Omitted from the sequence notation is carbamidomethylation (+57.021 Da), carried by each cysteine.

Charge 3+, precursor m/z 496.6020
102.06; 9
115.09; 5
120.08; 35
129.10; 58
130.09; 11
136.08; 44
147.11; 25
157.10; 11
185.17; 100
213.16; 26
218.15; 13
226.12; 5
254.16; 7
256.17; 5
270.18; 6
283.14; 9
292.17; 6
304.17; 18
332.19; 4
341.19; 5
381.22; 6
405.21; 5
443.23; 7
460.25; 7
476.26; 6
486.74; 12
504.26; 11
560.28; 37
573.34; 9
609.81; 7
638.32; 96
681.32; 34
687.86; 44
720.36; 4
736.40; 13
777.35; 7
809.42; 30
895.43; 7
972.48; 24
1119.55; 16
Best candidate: IVGVFYKGNEYAK (very strong)
Mods: none; Molecular formula: C71H106N16O19; Mass error: +1.4 ppm; Explained intensity: 87%; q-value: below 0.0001; Neutral mass: 1486.784 Da; Order not fixed by the main ion series: G8-E10
Matched peaks:
* 102.06 = imm E
* 120.08 = imm F
* 129.10 = y(1)-H2O
* 130.09 = y(1)-NH3
* 136.08 = imm Y
* 147.11 = y(1)
* 157.10 = internal-VG
* 185.17 = a(2)
* 213.16 = b(2)
* 218.15 = y(2)
* 256.17 = internal-VGV
* 270.18 = b(3)
* 292.17 = internal-YK
* 304.17 = internal-GVF
* 381.22 = y(3)
* 405.21 = y(7)(2+)
* 486.74 = y(8)(2+)
* 560.28 = y(9)(2+)
* 609.81 = y(10)(2+)
* 638.32 = y(11)(2+)
* 681.32 = y(6)
* 687.86 = y(12)(2+)
* 809.42 = y(7)
* 972.48 = y(8)
* 1119.55 = y(9)

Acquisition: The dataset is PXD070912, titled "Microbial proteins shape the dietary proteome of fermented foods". The sample: material: tempeh; extract: SDS lysate, S-Trap tryptic peptides. Digestion was done with trypsin. Spectra were recorded on Orbitrap Exploris 480 using HCD fragmentation.